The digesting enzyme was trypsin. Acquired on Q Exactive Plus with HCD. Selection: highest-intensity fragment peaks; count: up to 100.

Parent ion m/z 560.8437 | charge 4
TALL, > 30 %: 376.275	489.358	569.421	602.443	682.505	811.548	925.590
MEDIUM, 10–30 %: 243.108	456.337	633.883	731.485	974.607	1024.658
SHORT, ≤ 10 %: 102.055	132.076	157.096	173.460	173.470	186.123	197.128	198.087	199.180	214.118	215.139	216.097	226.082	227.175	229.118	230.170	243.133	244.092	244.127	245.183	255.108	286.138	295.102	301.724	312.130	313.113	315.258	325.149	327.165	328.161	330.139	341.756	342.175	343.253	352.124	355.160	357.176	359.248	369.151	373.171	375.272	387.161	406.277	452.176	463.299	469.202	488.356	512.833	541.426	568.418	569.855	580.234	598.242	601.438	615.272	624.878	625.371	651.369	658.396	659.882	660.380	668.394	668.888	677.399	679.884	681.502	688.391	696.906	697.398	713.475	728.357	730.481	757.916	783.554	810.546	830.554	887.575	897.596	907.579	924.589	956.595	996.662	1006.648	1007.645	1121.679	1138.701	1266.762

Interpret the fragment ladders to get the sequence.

For the precursor at m/z 560.8437 in charge state 4+, the neutral mass is 2239.346 Da.

y-ion series, C-terminus onward, starting at 19.018 (water plus a proton):
y1 376.275: +357.257 = K(+229.16)
y2 489.358: +113.083 = L/I
y3 602.443: +113.085 = L/I
y4 731.485: +129.042 = E
y5 830.554: +99.069 = V
y6 887.575: +57.021 = G
y7 974.607: +87.032 = S
Taking the last y ion from MH+ leaves 1265.75 = an unread stretch

b ladder as read from the N-terminus, with a proton (1.007) as the base:
b1 343.253: +342.246 = L/I with the terminal +229.16
b2 456.337: +113.084 = L/I
b3 569.421: +113.084 = L/I
b4 682.505: +113.084 = L/I
b5 811.548: +129.043 = E
b6 925.590: +114.042 = N
b7 1024.658: +99.068 = V
b8 1138.701: +114.043 = N
b9 1266.762: +128.061 = Q

Spectrum assigned to (tmt)-ILLLENVNQSGVEILK(tmt) (calc. 2239.356 Da). The mass differences alone cannot distinguish L from I.

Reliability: 99%
Peak labels:
m/z 376.275: y1
m/z 489.358: y2
m/z 569.421: b3
m/z 682.505: b4
m/z 925.590: b6
m/z 811.548: b5
m/z 602.443: y3
m/z 731.485: y4
m/z 1024.658: b7
m/z 456.337: b2
m/z 243.108: int(NQ)
m/z 974.607: y7
m/z 230.170: whole tag
m/z 102.055: imm. E
m/z 1138.701: b8
m/z 887.575: y6
m/z 226.082: int(EN-H2O)
m/z 343.253: b1
m/z 245.183: y2(2+)
m/z 713.475: y4-H2O
m/z 244.092: int(EN)
m/z 215.139: int(LE-CO)
m/z 830.554: y5
m/z 214.118: int(NV)
m/z 243.133: int(LE)
m/z 229.118: int(VE)
m/z 373.171: int(SGVE)
m/z 186.123: int(NV-CO)
m/z 897.596: a6
m/z 1266.762: b9
m/z 330.139: int(NQS)
m/z 199.180: int(LL-CO)
m/z 1121.679: b8-NH3
m/z 541.426: a3
m/z 357.176: int(LEN)
m/z 157.096: int(GV)
m/z 198.087: int(QS-H2O)
m/z 244.127: int(SGV)
m/z 315.258: a1
m/z 387.161: int(NQSG)
m/z 907.579: b6-H2O
m/z 783.554: a5
m/z 312.130: int(NQS-H2O)
m/z 996.662: a7
m/z 1007.645: b7-H2O iso1
m/z 216.097: int(QS)
m/z 301.724: y3(2+)
m/z 286.138: int(GVE)
m/z 359.248: y1-NH3
m/z 956.595: y7-H2O
m/z 1006.648: b7-H2O
m/z 658.396: y10(2+)
m/z 342.175: int(VNQ)
m/z 328.161: int(NVN)
m/z 227.175: int(LL)